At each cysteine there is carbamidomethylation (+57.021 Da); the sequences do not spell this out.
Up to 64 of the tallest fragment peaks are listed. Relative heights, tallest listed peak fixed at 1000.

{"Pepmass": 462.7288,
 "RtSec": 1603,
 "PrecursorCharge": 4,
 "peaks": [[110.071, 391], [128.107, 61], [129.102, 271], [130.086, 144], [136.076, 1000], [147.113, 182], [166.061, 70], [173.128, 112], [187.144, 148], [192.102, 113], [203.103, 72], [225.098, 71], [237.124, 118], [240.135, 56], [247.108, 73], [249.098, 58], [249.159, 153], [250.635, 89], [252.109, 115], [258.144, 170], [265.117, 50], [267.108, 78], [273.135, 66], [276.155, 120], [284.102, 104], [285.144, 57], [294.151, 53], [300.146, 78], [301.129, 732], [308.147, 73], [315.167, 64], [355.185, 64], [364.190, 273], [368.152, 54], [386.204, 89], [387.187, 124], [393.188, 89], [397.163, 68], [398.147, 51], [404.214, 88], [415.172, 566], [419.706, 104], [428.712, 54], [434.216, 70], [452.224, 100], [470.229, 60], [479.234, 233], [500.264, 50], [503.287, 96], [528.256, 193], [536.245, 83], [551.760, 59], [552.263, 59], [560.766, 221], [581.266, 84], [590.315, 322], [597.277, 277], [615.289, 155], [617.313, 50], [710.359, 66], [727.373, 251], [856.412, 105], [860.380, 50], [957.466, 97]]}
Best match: YHNLSLYTEHSVQEK (0.99)
Modified residues: none; Molecular formula: C82H122N22O27; Precursor error: +0.6 ppm; Intensity explained: 83%; Observed mass: 1846.886 Da; Residues the ladder does not order: Y1-H2
Peak identities: 110.071 (H immonium) | 129.102 (y1-H2O) | 130.086 (y1-NH3) | 136.076 (Y immonium) | 147.113 (y1) | 225.098 (internal-HS) | 237.124 (internal-YT-CO) | 247.108 (internal-YT-H2O) | 249.098 (internal-EH-H2O) | 252.109 (internal-HN) | 258.144 (y2-H2O) | 265.117 (internal-YT) | 267.108 (internal-EH) | 273.135 (a2) | 276.155 (y2) | 301.129 (b2) | 308.147 (b5^2) | 315.167 (internal-NLS) | 355.185 (y6-H2O^2) | 364.190 (y6^2) | 386.204 (y3-H2O) | 387.187 (y3-NH3) | 397.163 (b3-H2O) | 398.147 (b3-NH3) | 404.214 (y3) | 415.172 (b3) | 419.706 (y7-H2O^2) | 428.712 (y7^2) | 452.224 (internal-HNLS) | 470.229 (y8-H2O^2) | 479.234 (y8^2) | 500.264 (a4) | 503.287 (y4) | 528.256 (b4) | 551.760 (y9-H2O^2) | 552.263 (b9-H2O^2) | 560.766 (y9^2) | 590.315 (y5) | 597.277 (b5-H2O) | 615.289 (b5) | 617.313 (y10^2) | 710.359 (b6-H2O) | 727.373 (y6) | 856.412 (y7) | 957.466 (y8)

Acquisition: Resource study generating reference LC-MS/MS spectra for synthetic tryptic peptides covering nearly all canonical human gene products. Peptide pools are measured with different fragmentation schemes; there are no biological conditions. Conditions of this sample: run type: standard. Fragmented using HCD. Origin: chemical peptide synthesis.